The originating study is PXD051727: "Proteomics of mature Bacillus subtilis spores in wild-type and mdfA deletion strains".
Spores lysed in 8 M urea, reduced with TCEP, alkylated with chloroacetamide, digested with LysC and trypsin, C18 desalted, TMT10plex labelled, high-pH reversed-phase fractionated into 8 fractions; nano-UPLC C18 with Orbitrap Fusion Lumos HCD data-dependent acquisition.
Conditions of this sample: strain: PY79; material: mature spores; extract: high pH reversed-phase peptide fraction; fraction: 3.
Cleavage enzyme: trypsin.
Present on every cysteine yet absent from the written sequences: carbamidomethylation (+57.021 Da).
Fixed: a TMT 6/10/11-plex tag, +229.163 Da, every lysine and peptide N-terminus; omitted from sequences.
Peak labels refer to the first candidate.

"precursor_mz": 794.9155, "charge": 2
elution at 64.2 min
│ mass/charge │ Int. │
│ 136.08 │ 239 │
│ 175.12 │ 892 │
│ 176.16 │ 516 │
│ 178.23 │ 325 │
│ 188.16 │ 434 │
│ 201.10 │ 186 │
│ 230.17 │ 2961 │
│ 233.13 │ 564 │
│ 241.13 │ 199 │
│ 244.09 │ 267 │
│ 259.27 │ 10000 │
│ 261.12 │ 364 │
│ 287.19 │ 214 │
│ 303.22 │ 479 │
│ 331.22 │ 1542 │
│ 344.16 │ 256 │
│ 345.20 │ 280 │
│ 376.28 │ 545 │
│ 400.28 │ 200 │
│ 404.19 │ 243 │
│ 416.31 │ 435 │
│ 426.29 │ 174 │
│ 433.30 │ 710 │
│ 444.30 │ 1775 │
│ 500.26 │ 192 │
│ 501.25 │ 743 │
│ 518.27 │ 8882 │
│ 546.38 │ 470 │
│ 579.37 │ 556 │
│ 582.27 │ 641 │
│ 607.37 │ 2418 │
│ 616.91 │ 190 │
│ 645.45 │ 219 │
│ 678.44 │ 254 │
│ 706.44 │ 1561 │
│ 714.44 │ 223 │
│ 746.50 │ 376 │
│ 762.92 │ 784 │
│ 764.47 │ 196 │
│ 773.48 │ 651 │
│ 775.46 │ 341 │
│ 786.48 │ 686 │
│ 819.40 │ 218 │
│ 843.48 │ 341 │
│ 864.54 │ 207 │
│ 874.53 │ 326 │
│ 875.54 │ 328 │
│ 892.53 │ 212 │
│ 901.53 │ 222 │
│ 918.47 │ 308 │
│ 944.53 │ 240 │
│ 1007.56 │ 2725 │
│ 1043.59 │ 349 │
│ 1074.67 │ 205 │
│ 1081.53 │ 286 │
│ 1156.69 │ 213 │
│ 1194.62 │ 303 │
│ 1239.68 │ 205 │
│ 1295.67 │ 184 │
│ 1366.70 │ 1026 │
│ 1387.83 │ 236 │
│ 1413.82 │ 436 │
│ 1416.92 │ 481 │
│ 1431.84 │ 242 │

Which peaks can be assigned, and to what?
immonium Y 136.08
y1 175.12
whole tag 230.17
a1 303.22
b1 331.22
a2 416.31
b2-H2O 426.29
b2 444.30
y4-CH4SO 518.27
a3 579.37
y4 582.27
b3 607.37
a4 678.44
b4 706.44
parent-CH4SO 2+ 762.92
b5-H2O 775.46
y7-CH4SO 819.40
a6 864.54
b6-H2O 874.53
b6 892.53
y8-CH4SO 918.47
b7 1007.56
y9-CH4SO 1081.53
y10-CH4SO 1194.62

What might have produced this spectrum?
TLYVSVDPYM(ox)R (prob. 99%)

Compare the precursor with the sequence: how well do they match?
Calculated m/z 794.9158 implies an error of -0.3 ppm.

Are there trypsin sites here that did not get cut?
There are none.

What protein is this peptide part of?
Putative NADP-dependent oxidoreductase YfmJ (yfmJ, O34812), residues 42 to 52.